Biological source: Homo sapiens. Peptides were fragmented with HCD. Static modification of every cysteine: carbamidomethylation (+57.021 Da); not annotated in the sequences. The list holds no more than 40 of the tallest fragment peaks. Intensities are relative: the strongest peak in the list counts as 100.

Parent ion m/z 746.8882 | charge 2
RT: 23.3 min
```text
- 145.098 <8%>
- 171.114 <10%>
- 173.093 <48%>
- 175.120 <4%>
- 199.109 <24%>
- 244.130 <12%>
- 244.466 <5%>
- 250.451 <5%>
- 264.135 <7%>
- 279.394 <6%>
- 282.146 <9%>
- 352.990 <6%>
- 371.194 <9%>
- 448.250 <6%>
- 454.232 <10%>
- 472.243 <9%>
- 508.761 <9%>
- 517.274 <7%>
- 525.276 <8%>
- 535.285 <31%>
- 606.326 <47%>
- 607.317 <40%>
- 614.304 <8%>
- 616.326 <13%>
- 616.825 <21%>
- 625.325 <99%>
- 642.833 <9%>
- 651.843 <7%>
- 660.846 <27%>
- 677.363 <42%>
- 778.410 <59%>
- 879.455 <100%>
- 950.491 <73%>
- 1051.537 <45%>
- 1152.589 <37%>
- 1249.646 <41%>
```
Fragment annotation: 175.120 (y1), 448.250 (y4), 535.285 (y5), 606.326 (y6), 677.363 (y7), 778.410 (y8), 879.455 (y9), 950.491 (y10), 1051.537 (y11), 1152.589 (y12), 1249.646 (y13), 625.325 (y13++), 660.846 (y14++), 173.093 (b2), 244.130 (b3), 517.274 (y5-H2O), 616.326 (y13-H2O++), 651.843 (y14-H2O++), 525.276 (b6-H2O), 145.098 (a2), 171.114 (int(PT-CO)), 199.109 (int(PT)), 371.194 (int(APTT)), 472.243 (int(PTTAT))
Peptide call: TAAPTTATTAASTTAR, 0.99
Calculated monoisotopic mass: 1491.7529 Da; Intensity explained: 85%; Protein: Mucin-like protein 1 (MUCL1, Q96DR8); Taxon: Homo sapiens; Measured neutral mass: 1491.762 Da; Residues whose order the peaks leave open: T1-A2, T13-A15